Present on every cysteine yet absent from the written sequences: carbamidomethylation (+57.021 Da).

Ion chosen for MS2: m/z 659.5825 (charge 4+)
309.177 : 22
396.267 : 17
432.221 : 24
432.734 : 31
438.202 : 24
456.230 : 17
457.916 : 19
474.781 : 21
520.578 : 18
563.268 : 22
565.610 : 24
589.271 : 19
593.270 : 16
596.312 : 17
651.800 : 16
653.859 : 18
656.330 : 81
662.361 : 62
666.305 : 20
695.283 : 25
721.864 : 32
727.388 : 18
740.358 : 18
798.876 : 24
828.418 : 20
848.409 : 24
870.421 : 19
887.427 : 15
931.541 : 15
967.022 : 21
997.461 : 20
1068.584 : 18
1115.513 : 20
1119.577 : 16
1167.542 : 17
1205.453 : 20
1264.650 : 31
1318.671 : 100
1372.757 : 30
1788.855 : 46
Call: not identified
Measured neutral mass: 2634.301 Da

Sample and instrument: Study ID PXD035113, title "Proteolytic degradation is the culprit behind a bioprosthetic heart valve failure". Origin (species): Homo sapiens. Digestion protease: trypsin. The data come from maXis.